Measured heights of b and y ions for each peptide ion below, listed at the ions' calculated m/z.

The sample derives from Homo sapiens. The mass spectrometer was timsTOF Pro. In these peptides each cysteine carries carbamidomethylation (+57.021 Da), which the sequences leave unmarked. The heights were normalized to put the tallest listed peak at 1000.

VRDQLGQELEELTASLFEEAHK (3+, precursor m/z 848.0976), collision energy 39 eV
  m/z: 284.172; Int: 955 y2+
  m/z: 371.204; Int: 657 b3+
  m/z: 437.227; Int: 433 y7++
  m/z: 484.251; Int: 739 y4+
  m/z: 516.261; Int: 828 y9++
  m/z: 520.280; Int: 746 b9++
  m/z: 584.801; Int: 873 b10++
  m/z: 612.346; Int: 500 b5+
  m/z: 613.294; Int: 202 y5+
  m/z: 649.323; Int: 1000 b11++
  m/z: 669.368; Int: 455 b6+
  m/z: 756.389; Int: 798 b13++
  m/z: 760.362; Int: 530 y6+
  m/z: 797.426; Int: 343 b7+
  m/z: 873.433; Int: 291 y15++
  m/z: 873.446; Int: 888 y7+
  m/z: 891.965; Int: 537 b16++
  m/z: 926.469; Int: 470 b8+
  m/z: 960.479; Int: 448 y8+
  m/z: 1031.516; Int: 836 y9+
  m/z: 1039.553; Int: 634 b9+
  m/z: 1132.563; Int: 209 y10+
  m/z: 1168.596; Int: 485 b10+
  m/z: 1198.590; Int: 604 b21++
  m/z: 1245.647; Int: 642 y11+
  m/z: 1297.638; Int: 381 b11+

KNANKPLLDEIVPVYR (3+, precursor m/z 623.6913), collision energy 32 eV
  m/z: 314.182; Int: 609 b3+
  m/z: 327.190; Int: 592 b6++
  m/z: 338.182; Int: 586 y2+
  m/z: 428.225; Int: 655 b4+
  m/z: 437.251; Int: 552 y3+
  m/z: 497.788; Int: 569 b9++
  m/z: 534.303; Int: 1000 y4+
  m/z: 556.320; Int: 466 b5+
  m/z: 562.309; Int: 782 b10++
  m/z: 618.851; Int: 759 b11++
  m/z: 633.372; Int: 316 y5+
  m/z: 657.377; Int: 621 y11++
  m/z: 746.456; Int: 604 y6+
  m/z: 766.446; Int: 971 b14++
  m/z: 766.457; Int: 316 b7+
  m/z: 813.964; Int: 316 y14++
  m/z: 870.986; Int: 632 y15++
  m/z: 875.499; Int: 517 y7+
  m/z: 879.541; Int: 529 b8+
  m/z: 990.525; Int: 558 y8+
  m/z: 1103.609; Int: 328 y9+
  m/z: 1123.611; Int: 443 b10+
  m/z: 1313.746; Int: 167 y11+
  m/z: 1335.763; Int: 437 b12+

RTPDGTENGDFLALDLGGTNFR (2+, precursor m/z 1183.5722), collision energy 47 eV
  m/z: 470.236; Int: 855 b4+
  m/z: 594.299; Int: 577 y5+
  m/z: 757.348; Int: 1000 b7+
  m/z: 764.405; Int: 649 y7+
  m/z: 1043.439; Int: 691 b10+
  m/z: 1190.507; Int: 392 b11+

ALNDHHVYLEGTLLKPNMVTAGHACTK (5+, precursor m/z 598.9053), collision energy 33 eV
  m/z: 308.647; Int: 801 y5++
  m/z: 408.191; Int: 306 y3+
  m/z: 479.228; Int: 340 y4+
  m/z: 596.791; Int: 422 b10++
  m/z: 616.287; Int: 432 y5+
  m/z: 625.302; Int: 325 b11++
  m/z: 643.803; Int: 1000 y12++
  m/z: 673.309; Int: 301 y6+
  m/z: 688.316; Int: 248 b6+
  m/z: 707.850; Int: 515 y13++
  m/z: 744.346; Int: 447 y7+
  m/z: 787.385; Int: 553 b7+
  m/z: 845.393; Int: 947 y8+
  m/z: 950.448; Int: 345 b8+
  m/z: 1063.532; Int: 223 b9+

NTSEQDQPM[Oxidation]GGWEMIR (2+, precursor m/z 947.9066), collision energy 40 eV
  m/z: 216.098; Int: 961 b2+
  m/z: 548.286; Int: 415 y4+
  m/z: 791.387; Int: 723 y6+
  m/z: 803.317; Int: 954 b7+
  m/z: 848.408; Int: 492 y7+
  m/z: 995.444; Int: 539 y8+
  m/z: 1047.405; Int: 438 b9+
  m/z: 1092.496; Int: 1000 y9+
  m/z: 1104.426; Int: 461 b10+
  m/z: 1220.555; Int: 146 y10+
  m/z: 1335.582; Int: 169 y11+
  m/z: 1607.610; Int: 369 b14+

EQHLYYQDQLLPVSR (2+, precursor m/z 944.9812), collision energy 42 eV
  m/z: 262.151; Int: 455 y2+
  m/z: 361.219; Int: 282 y3+
  m/z: 395.167; Int: 478 b3+
  m/z: 458.272; Int: 617 y4+
  m/z: 508.251; Int: 648 b4+
  m/z: 571.356; Int: 1000 y5+
  m/z: 671.315; Int: 547 b5+
  m/z: 684.440; Int: 167 y6+
  m/z: 812.499; Int: 574 y7+
  m/z: 834.378; Int: 723 b6+
  m/z: 927.526; Int: 588 y8+
  m/z: 962.437; Int: 268 b7+
  m/z: 1055.584; Int: 392 y9+
  m/z: 1077.464; Int: 329 b8+
  m/z: 1205.522; Int: 124 b9+
  m/z: 1218.648; Int: 265 y10+
  m/z: 1318.606; Int: 271 b10+
  m/z: 1381.711; Int: 251 y11+
  m/z: 1431.690; Int: 331 b11+
  m/z: 1494.795; Int: 170 y12+
  m/z: 1631.854; Int: 176 y13+

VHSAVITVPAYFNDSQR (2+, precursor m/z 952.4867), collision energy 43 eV
  m/z: 237.135; Int: 497 b2+
  m/z: 303.178; Int: 377 y2+
  m/z: 324.167; Int: 396 b3+
  m/z: 390.210; Int: 598 y3+
  m/z: 395.204; Int: 528 b4+
  m/z: 494.272; Int: 943 b5+
  m/z: 505.237; Int: 497 y4+
  m/z: 607.356; Int: 478 b6+
  m/z: 708.404; Int: 371 b7+
  m/z: 766.348; Int: 635 y6+
  m/z: 807.472; Int: 1000 b8+
  m/z: 975.562; Int: 377 b10+
  m/z: 1097.501; Int: 843 y9+
  m/z: 1196.569; Int: 321 y10+
  m/z: 1297.617; Int: 598 y11+
  m/z: 1410.701; Int: 145 y12+
  m/z: 1509.770; Int: 566 y13+

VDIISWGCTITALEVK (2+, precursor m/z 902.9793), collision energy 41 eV
  m/z: 328.187; Int: 580 b3+
  m/z: 441.271; Int: 672 b4+
  m/z: 528.303; Int: 870 b5+
  m/z: 660.393; Int: 832 y6+
  m/z: 714.382; Int: 1000 b6+
  m/z: 773.477; Int: 595 y7+
  m/z: 874.524; Int: 450 y8+
  m/z: 931.434; Int: 710 b8+
  m/z: 1034.555; Int: 634 y9+
  m/z: 1091.577; Int: 611 y10+
  m/z: 1277.656; Int: 473 y11+
  m/z: 1317.651; Int: 389 b12+
  m/z: 1364.688; Int: 649 y12+

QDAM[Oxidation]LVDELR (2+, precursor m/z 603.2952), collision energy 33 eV
  m/z: 244.093; Int: 101 b2+
  m/z: 288.203; Int: 140 y2+
  m/z: 315.130; Int: 383 b3+
  m/z: 417.246; Int: 140 y3+
  m/z: 462.165; Int: 108 b4+
  m/z: 532.273; Int: 432 y4+
  m/z: 575.249; Int: 90 b5+
  m/z: 631.341; Int: 708 y5+
  m/z: 744.425; Int: 1000 y6+
  m/z: 891.460; Int: 112 y7+
  m/z: 962.498; Int: 282 y8+
  m/z: 1077.525; Int: 217 y9+

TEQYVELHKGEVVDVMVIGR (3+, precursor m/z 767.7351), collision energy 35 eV
  m/z: 359.156; Int: 562 b3+
  m/z: 444.293; Int: 555 y4+
  m/z: 522.219; Int: 459 b4+
  m/z: 575.333; Int: 479 y5+
  m/z: 621.288; Int: 870 b5+
  m/z: 651.366; Int: 562 y12++
  m/z: 657.820; Int: 1000 b11++
  m/z: 674.402; Int: 343 y6+
  m/z: 707.354; Int: 658 b12++
  m/z: 719.895; Int: 301 y13++
  m/z: 756.888; Int: 726 b13++
  m/z: 776.437; Int: 740 y14++
  m/z: 789.429; Int: 466 y7+
  m/z: 814.402; Int: 692 b14++
  m/z: 840.959; Int: 774 y15++
  m/z: 863.415; Int: 425 b7+
  m/z: 863.936; Int: 144 b15++
  m/z: 888.497; Int: 747 y8+
  m/z: 890.493; Int: 630 y16++
  m/z: 972.025; Int: 390 y17++
  m/z: 987.566; Int: 308 y9+
  m/z: 1035.532; Int: 658 b18++
  m/z: 1036.054; Int: 616 y18++
  m/z: 1100.575; Int: 68 y19++
  m/z: 1173.630; Int: 514 y11+
  m/z: 1301.725; Int: 527 y12+
  m/z: 1314.632; Int: 390 b11+
  m/z: 1627.796; Int: 370 b14+